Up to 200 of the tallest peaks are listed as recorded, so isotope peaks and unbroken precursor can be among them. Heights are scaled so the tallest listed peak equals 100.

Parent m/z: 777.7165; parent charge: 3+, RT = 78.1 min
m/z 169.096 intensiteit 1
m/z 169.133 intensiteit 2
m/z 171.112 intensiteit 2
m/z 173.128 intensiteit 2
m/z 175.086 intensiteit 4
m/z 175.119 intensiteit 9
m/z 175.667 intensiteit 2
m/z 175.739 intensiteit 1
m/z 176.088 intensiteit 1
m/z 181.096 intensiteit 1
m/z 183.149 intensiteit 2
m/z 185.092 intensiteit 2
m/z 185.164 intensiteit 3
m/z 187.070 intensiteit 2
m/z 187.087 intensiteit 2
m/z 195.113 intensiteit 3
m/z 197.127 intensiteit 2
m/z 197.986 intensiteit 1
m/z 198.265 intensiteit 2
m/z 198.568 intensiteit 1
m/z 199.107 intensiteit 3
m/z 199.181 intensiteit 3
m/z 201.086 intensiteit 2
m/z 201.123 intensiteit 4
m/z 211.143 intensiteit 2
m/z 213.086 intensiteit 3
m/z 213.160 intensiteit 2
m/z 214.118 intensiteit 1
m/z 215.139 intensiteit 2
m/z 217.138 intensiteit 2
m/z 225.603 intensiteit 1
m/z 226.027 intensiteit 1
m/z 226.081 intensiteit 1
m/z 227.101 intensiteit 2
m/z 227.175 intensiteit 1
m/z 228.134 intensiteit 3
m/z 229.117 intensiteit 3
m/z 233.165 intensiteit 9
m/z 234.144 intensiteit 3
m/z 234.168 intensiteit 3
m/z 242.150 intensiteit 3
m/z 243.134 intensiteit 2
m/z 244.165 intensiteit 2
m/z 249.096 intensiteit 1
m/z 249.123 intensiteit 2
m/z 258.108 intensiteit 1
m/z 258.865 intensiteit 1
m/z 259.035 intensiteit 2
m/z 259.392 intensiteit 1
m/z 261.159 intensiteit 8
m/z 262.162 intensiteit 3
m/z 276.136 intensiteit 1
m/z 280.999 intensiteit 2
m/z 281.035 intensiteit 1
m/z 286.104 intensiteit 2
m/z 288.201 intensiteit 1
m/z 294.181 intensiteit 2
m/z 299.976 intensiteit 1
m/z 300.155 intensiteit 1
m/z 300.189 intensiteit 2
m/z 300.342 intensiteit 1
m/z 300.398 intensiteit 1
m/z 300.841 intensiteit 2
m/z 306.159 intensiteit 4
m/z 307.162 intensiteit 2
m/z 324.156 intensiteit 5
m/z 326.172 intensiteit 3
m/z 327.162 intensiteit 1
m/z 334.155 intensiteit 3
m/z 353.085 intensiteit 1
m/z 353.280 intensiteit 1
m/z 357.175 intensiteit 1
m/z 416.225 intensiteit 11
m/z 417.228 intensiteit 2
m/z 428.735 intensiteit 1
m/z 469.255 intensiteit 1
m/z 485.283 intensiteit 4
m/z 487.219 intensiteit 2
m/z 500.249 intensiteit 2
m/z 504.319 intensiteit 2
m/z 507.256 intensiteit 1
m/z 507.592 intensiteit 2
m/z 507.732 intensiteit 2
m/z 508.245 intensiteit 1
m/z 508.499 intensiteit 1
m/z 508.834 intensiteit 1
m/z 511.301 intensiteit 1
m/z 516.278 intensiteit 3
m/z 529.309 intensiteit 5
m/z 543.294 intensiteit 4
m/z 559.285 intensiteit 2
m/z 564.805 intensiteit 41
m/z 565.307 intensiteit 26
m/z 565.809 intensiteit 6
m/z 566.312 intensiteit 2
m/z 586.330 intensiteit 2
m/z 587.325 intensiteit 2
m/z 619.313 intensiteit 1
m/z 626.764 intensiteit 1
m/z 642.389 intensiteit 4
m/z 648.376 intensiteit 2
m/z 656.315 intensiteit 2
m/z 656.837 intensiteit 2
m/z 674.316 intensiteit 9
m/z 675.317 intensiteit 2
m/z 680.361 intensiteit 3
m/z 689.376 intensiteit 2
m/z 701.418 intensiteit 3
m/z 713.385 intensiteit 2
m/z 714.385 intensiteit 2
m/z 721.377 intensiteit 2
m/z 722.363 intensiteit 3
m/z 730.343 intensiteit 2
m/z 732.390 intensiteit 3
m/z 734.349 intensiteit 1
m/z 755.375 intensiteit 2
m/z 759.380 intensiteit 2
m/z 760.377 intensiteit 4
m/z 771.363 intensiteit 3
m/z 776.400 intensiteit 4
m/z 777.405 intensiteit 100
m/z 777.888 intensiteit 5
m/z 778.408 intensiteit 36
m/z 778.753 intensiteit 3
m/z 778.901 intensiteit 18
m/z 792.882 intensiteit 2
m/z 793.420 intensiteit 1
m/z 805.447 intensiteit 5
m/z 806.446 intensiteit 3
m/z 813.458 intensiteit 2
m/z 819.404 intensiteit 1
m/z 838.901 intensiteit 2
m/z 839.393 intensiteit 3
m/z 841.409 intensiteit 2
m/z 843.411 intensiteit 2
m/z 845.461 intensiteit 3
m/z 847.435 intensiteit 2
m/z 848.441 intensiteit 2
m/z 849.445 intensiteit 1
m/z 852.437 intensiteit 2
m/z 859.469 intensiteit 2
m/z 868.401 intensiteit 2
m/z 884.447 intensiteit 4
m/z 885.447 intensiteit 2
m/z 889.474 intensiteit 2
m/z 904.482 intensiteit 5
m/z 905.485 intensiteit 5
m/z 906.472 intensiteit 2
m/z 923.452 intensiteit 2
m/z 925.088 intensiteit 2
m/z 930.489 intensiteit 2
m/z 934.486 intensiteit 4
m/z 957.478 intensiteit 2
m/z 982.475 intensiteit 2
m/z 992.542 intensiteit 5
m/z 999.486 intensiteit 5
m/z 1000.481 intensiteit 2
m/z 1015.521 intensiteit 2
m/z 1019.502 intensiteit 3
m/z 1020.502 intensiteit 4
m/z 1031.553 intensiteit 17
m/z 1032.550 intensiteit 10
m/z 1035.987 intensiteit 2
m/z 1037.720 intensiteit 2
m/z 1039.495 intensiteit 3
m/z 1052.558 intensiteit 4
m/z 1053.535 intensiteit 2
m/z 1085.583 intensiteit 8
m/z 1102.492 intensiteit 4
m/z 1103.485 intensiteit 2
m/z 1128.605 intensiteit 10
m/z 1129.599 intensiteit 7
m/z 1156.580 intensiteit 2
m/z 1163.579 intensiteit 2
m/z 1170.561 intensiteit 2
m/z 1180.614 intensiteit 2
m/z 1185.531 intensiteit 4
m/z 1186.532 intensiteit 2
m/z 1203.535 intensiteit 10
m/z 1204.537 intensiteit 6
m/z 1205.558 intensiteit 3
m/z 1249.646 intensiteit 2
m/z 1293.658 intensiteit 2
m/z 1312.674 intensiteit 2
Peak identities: y1 175.119, y4 416.225, y5 529.309, y6 642.389, y7 805.447, y8 934.486, y9 1031.553, y9++ 516.278, y10 1128.605, y10++ 564.805, b5 559.285, b6 674.316, b7 771.363, b8 884.447, b9 999.486, b9++ 500.249, b10 1102.492, b11 1203.535, y5-H2O 511.301, b2-NH3 169.096, b6-H2O 656.315, b11-H2O 1185.531, int. GLE 300.155, int. PPE 324.156, int. DPI 326.172, int. PPEY 487.219, int. PPEYIL 713.385, y4 M+1 417.228, y10++ M+1 565.307, y10++ M+2 565.809, y10++ M+3 566.312, b6 M+1 675.317, y7 M+1 806.446, b8 M+1 885.447, b9 M+1 1000.481, y9 M+1 1032.550, y10 M+1 1129.599, b11-H2O M+1 1186.532, b11 M+1 1204.537
Proposed sequence: KGLEMDPIDCTPPEYILPGSR, 99%
Elemental formula: C102H163N25O33S2 | Precursor error: -0.4 ppm | Explained intensity: 33% | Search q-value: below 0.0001 | Measured neutral mass: 2330.128 Da | Stretches of unproven order: K1-M5, P18-S20

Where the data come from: The biological material was derived from Homo sapiens. The sample: strain: HEK293; material: cell lysate; extract: GFP-Trap affinity pull-down. Protein digestion was performed with trypsin. The instrument was Q Exactive HF-X, and the fragmentation method was HCD.